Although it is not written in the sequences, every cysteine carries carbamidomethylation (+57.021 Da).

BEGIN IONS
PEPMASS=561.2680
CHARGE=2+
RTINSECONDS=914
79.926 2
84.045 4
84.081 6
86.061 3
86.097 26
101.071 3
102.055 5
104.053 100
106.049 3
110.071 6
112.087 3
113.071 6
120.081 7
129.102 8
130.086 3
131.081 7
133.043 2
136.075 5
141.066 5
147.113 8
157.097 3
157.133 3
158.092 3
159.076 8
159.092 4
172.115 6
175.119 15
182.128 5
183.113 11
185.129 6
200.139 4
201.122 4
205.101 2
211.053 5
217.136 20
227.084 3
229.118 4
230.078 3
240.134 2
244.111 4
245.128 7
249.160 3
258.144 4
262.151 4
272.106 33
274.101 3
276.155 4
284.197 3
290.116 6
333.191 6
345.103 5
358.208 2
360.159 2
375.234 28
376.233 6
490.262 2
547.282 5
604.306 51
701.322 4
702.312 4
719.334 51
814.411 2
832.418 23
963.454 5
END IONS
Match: GTMLDGGDLSR
Assignment confidence: 0.99
Formula: C44H76N14O18S
From protein: Uromodulin (UMOD, P07911)
Residues: 488-498
Protein's organism: Homo sapiens
Precursor neutral mass: 1120.521 Da
Termini: one end was not made by the enzyme
Order not fixed by the main ion series: G1-T2
Explained peaks: 104.053 (immonium M); 604.306 (y6); 719.334 (y7); 272.106 (b3-H2O); 375.234 (y3); 86.097 (immonium L/I); 832.418 (y8); 175.119 (y1); 183.113 (internal-LS-H2O); 159.076 (b2); 131.081 (a2); 290.116 (b3); 547.282 (y5); 345.103 (internal-DGGD); 141.066 (b2-H2O); 963.454 (y9); 201.122 (internal-LS); 262.151 (y2); 701.322 (y7-H2O); 702.312 (y7-NH3); 229.118 (internal-LD); 158.092 (y1-NH3); 230.078 (internal-DGG); 112.087 (immonium R-NH3); 358.208 (y3-NH3); 360.159 (internal-MLD); 814.411 (y8-H2O); 490.262 (y4)

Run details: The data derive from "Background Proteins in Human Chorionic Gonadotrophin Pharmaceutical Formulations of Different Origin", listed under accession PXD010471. Origin (species): Homo sapiens. Protein digestion was performed with trypsin. Instrument = Q Exactive; fragmentation = HCD.